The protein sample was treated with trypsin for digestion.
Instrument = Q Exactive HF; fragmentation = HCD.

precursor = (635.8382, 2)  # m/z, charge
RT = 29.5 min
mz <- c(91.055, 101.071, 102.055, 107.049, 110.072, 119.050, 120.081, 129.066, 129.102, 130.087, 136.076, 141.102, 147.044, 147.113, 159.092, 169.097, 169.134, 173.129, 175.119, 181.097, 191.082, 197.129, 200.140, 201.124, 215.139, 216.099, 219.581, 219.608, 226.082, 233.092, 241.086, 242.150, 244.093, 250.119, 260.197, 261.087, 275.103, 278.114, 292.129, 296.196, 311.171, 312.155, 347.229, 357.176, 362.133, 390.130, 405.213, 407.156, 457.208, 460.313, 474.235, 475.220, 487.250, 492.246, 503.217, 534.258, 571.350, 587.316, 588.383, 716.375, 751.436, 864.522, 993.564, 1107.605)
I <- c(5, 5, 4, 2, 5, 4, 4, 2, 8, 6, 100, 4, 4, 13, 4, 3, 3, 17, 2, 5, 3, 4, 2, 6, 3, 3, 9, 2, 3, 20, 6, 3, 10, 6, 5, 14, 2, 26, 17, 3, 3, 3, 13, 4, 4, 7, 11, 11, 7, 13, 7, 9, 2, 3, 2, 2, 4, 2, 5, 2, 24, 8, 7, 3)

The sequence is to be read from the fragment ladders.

The neutral mass is 1269.662 Da for the 2+ precursor at m/z 635.8382.

Reading the y ions from the C-terminus, with water plus a proton (19.018) as the start:
y1 147.113: +128.095 = K
y2 260.197: +113.084 = L/I
y3 347.229: +87.032 = S
y4 460.313: +113.084 = L/I
y6 751.436: +291.123 = possibly Q + Y (order not shown)
y7 864.522: +113.086 = L/I
y8 993.564: +129.042 = E
y9 1107.605: +114.041 = N
From the end of the y ladder to the whole peptide (MH+): 163.06 = Y

Reading the b ions from the N-terminus, with a proton (1.007) as the start:
b2 278.114: +277.107 = possibly N + Y (order not shown)
b3 407.156: +129.042 = E

Result: YNEL{291.123}LSLK, incomplete where a mass is shown. Each L may be isoleucine.

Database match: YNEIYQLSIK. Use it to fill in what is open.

YQ weighs 291.122, for the gap of 291.123.
Peptide mass: 1269.661 Da (calculated).

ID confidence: 0.99
Fragment ions: 101.071 -> immonium Q | 102.055 -> immonium E | 129.102 -> y1-H2O | 130.087 -> y1-NH3 | 136.076 -> immonium Y | 147.113 -> y1 | 173.129 -> internal LS-CO | 201.124 -> internal LS | 216.099 -> internal NE-CO | 226.082 -> internal NE-H2O | 242.150 -> internal QL | 244.093 -> internal NE | 250.119 -> a2 | 260.197 -> y2 | 261.087 -> b2-NH3 | 278.114 -> b2 | 292.129 -> internal YQ | 347.229 -> y3 | 357.176 -> internal NEI | 390.130 -> b3-NH3 | 405.213 -> internal IYQ | 407.156 -> b3 | 460.313 -> y4 | 492.246 -> internal YQLS | 503.217 -> b4-NH3 | 534.258 -> internal EIYQ | 571.350 -> y5-NH3 | 751.436 -> y6 | 864.522 -> y7 | 993.564 -> y8 | 1107.605 -> y9